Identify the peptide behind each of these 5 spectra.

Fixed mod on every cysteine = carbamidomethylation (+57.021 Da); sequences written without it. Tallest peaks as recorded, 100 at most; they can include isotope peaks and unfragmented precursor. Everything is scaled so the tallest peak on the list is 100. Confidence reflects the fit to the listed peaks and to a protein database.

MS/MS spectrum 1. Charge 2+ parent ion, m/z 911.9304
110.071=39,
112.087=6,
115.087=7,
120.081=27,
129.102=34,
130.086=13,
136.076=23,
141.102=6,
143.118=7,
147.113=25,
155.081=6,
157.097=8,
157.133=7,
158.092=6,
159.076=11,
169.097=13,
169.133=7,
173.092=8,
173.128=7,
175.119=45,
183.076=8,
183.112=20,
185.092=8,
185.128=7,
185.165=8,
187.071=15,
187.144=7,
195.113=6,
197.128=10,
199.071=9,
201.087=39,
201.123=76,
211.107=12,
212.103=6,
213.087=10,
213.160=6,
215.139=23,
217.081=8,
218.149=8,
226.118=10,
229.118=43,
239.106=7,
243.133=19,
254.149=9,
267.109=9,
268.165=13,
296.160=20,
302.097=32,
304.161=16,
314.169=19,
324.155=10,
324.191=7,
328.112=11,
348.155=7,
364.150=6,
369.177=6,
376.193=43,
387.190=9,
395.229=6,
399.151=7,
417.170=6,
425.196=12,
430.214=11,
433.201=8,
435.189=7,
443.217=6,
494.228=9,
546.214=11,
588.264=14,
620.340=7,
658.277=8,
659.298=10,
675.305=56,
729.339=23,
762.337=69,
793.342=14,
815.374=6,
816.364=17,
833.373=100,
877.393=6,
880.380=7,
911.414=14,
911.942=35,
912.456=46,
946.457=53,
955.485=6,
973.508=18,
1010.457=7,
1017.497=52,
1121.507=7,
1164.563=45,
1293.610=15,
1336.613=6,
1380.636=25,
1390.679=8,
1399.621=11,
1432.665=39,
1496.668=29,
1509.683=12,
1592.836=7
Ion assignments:
833.37	y8
762.34	y7
675.31	y6
946.46	y9
1017.50	y10
1164.56	y11
175.12	y1
376.19	y3
201.09	b2
120.08	F immonium
1380.64	y13
215.14	IE-CO internal
296.16	b3-H2O
243.13	IE internal
314.17	b3
1293.61	y12
1509.68	y14
159.08	AS internal
199.07	ES-H2O internal
658.28	y6-NH3
173.09	a2
157.10	SP-CO internal
217.08	ES internal
185.09	SP internal
183.08	b2-H2O
348.16	EFA internal
185.13	AI internal
157.13	AI-CO internal
435.19	SEFA internal
364.15	SEF internal
877.39	b8
112.09	R-NH3 immonium
158.09	y1-NH3
443.22	b4
First choice: EAIESEFAIASPSDSNR (prob. 0.99)
PTMs: none; Backbone bonds with an ion: 12 of 16

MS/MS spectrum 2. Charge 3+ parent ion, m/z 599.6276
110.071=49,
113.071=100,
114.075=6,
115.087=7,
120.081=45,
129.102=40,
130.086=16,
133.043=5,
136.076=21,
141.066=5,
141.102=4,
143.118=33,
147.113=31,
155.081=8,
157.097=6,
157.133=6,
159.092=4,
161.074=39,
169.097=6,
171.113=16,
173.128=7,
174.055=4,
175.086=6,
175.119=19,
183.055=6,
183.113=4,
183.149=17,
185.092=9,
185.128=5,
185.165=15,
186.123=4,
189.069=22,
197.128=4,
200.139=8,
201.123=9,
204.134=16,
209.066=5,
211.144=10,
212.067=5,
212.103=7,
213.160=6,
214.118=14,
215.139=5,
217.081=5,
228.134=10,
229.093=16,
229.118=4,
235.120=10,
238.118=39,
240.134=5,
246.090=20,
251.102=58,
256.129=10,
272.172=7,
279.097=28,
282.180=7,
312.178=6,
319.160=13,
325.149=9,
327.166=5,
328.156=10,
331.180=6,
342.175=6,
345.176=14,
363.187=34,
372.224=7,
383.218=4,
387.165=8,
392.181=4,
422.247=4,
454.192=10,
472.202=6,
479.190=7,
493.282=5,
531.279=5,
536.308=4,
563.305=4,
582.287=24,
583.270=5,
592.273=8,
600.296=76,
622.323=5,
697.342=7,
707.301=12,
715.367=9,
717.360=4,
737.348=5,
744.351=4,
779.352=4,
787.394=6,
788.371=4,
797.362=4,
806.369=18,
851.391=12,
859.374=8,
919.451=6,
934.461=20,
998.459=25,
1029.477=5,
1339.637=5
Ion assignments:
120.08	F immonium
129.10	y1-H2O
161.07	a2
147.11	y1
998.46	y8
189.07	b2
934.46	y8-CH4SO
246.09	b3
130.09	y1-NH3
851.39	y7
787.39	y7-CH4SO
622.32	y5
1339.64	y11
493.28	y4
737.35	y6
422.25	y3
First choice: GMGLVNNIFNDEAM(ox)KK (prob. 0.99)
PTMs: oxidation on M14; Backbone bonds with an ion: 10 of 15; Protein's organism: Spodoptera frugiperda

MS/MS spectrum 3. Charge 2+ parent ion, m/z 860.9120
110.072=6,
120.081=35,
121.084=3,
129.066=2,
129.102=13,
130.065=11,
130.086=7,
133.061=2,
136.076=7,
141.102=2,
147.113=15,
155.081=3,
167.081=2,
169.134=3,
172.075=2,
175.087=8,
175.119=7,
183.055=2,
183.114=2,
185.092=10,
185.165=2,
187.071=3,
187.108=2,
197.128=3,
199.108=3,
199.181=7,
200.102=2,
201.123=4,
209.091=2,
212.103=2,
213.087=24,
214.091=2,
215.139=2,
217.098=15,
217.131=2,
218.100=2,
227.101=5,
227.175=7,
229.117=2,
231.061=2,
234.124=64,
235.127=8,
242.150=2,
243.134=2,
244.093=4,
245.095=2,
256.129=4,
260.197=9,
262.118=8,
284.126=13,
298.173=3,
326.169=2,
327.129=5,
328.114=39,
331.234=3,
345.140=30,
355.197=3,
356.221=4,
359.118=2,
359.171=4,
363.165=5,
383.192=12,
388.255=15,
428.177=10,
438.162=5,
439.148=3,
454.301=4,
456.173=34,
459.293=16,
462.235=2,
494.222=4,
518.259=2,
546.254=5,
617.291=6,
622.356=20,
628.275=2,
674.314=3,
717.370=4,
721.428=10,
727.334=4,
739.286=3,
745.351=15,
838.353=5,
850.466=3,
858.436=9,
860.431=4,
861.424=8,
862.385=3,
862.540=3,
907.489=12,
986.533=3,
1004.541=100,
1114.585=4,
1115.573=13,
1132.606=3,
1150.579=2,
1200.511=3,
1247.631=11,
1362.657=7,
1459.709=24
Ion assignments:
1004.54	y10
234.12	a2
328.11	PDD internal
120.08	F immonium
456.17	PDDQ internal
1459.71	y14
213.09	PD internal
622.36	y6
459.29	y5
147.11	y1
388.26	y4
129.10	y1-H2O
284.13	PGE internal
1115.57	y11-NH3
383.19	PGEV internal
907.49	y9
1247.63	y12
721.43	y7
185.09	PD-CO internal
260.20	y2
262.12	b2
235.13	a2 M+1
1362.66	y13
130.09	y1-NH3
136.08	Y immonium
617.29	PGEVYA internal
363.17	YAGA internal
546.25	PGEVY internal
1114.59	y11-H2O
201.12	EV-CO internal
359.17	b3
244.09	DQ internal
187.07	GE internal
331.23	y3
850.47	y8
121.08	F immonium M+1
986.53	y10-H2O
1132.61	y11
155.08	PG internal
242.15	GAI internal
359.12	DDQ internal
231.06	DD internal
214.09	PD internal M+1
229.12	EV internal
200.10	AGA internal
129.07	AG internal
First choice: NFPDDQPGEVYAGAIK (prob. 0.99)
PTMs: none; Backbone bonds with an ion: 14 of 15

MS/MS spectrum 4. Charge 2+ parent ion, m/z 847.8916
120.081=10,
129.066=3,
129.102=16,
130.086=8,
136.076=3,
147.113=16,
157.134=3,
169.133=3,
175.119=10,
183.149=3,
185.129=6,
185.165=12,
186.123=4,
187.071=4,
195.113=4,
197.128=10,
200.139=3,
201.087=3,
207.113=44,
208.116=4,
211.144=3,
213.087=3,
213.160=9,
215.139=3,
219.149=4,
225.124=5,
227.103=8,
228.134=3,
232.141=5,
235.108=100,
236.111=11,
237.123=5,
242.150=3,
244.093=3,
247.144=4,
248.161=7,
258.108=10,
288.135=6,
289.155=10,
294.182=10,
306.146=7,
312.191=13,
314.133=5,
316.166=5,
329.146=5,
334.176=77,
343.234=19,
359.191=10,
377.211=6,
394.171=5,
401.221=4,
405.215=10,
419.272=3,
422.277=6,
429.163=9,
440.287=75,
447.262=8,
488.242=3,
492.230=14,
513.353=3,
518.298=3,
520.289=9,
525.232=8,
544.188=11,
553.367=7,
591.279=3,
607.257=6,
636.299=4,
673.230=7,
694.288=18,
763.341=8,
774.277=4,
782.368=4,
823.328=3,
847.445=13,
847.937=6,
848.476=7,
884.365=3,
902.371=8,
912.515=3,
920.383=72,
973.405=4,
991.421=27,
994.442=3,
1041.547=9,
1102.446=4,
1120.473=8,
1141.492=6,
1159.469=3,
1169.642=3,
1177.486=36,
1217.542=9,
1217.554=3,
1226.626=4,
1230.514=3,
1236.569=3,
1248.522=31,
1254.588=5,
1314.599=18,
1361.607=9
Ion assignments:
235.11	b2
334.18	b3
920.38	y8
207.11	a2
1177.49	y11
1248.52	y12
991.42	y9
694.29	y6
129.10	y1-H2O
147.11	y1
492.23	y4
185.17	VI-CO internal
236.11	b2 M+1
544.19	PESDD internal
120.08	F immonium
359.19	y3-H2O
258.11	AGE internal
1361.61	y13
429.16	PESD internal
213.16	VI internal
902.37	y8-H2O
447.26	b4
130.09	y1-NH3
1120.47	y10
227.10	PE internal
248.16	y2
673.23	PESDDE internal
185.13	IA internal
607.26	y5
329.15	AGEA internal
316.17	b3-H2O
314.13	PES internal
247.14	FV internal
208.12	a2 M+1
1102.45	y10-H2O
219.15	FV-CO internal
973.41	y9-H2O
187.07	GE internal
157.13	IA-CO internal
1159.47	y11-H2O
823.33	y7
129.07	AG internal
242.15	IAG internal
201.09	EA internal
1230.51	y12-H2O
518.30	b5
First choice: SFVIAGEAPESDDETK (prob. 0.99)
PTMs: none; Backbone bonds with an ion: 13 of 15

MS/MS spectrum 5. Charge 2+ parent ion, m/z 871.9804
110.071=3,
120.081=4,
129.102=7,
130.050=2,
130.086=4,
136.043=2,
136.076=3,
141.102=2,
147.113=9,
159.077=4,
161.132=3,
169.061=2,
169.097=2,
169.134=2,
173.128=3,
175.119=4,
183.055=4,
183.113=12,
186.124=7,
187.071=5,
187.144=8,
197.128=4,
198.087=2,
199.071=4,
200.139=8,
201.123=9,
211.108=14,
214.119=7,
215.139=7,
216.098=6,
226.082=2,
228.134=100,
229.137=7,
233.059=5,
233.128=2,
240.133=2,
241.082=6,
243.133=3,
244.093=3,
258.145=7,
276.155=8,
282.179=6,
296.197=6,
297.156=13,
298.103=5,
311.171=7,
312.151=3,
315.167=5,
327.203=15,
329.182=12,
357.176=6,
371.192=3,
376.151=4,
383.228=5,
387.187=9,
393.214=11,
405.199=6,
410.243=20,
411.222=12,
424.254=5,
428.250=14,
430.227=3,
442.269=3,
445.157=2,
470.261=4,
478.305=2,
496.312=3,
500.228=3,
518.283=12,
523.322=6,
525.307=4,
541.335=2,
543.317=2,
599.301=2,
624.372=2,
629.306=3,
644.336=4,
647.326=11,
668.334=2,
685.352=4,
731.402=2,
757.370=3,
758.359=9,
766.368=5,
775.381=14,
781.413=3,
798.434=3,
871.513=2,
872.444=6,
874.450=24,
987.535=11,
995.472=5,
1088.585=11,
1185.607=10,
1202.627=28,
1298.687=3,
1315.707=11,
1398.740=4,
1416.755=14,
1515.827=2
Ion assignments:
228.13	b2
1202.63	y10
874.45	y7
410.24	b4-H2O
327.20	b3
211.11	b2-NH3
428.25	b4
1416.76	y12
775.38	y6
297.16	NVT-H2O internal
518.28	y4
329.18	TIN internal
183.11	VT-H2O internal
411.22	b4-NH3
647.33	y5
987.54	y8
1088.59	y9
1315.71	y11
1185.61	y10-NH3
387.19	y3-H2O
201.12	VT internal
147.11	y1
758.36	y6-NH3
276.16	y2
200.14	a2
187.14	TI-CO internal
214.12	NV internal
258.15	y2-H2O
215.14	TI internal
129.10	y1-H2O
229.14	b2 M+1
186.12	NV-CO internal
311.17	TIN-H2O internal
523.32	b5-H2O
405.20	y3
357.18	VQE internal
216.10	NT internal
315.17	NVT internal
1398.74	y12-H2O
197.13	TI-H2O internal
470.26	IVQE internal
130.09	y1-NH3
243.13	EL internal
757.37	y6-H2O
371.19	QEL internal
1298.69	y11-NH3
430.23	TINT internal
442.27	INTI internal
173.13	VT-CO internal
198.09	NT-H2O internal
1515.83	y13
541.34	b5
First choice: LNVTINTIVQELEEK (prob. 0.99)
PTMs: none; Backbone bonds with an ion: 13 of 14

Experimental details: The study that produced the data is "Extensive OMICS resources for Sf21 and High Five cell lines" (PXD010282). Species listed for the study: Spodoptera frugiperda and Trichoplusia ni. Peptides were generated by digestion with trypsin. Processing: isotope clusters collapsed and converted to charge 1; other peaks left as measured.